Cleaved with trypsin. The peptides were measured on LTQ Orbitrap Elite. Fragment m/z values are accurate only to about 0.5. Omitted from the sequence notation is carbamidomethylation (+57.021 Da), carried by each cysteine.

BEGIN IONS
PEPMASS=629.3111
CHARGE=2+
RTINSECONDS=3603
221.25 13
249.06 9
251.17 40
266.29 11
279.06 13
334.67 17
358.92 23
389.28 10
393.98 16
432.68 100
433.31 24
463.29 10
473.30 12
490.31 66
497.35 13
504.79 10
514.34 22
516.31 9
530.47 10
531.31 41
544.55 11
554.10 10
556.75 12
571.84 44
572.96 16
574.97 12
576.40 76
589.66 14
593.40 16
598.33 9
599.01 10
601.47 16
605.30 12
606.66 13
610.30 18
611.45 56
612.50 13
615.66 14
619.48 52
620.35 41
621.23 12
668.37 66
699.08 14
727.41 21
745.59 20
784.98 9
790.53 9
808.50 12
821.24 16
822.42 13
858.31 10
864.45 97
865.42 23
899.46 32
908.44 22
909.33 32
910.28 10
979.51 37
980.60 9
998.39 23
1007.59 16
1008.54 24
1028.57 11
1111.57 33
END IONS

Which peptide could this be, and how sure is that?
#1 DYDPVHGDVIK (99%)

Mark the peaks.
251.17  a2
266.29  y5++
279.06  b2
334.67  y6++
393.98  b3
432.68  y8++
490.31  y9++
531.31  y5
571.84  y10++
668.37  y6
727.41  b6
864.45  y8
865.42  y8 13C
899.46  b8
979.51  y9
980.60  y9 13C
998.39  b9
1111.57  b10

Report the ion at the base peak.
The identity of the m/z 432.68 peak is y8++: the last 8 residues (PVHGDVIK), charge 2+.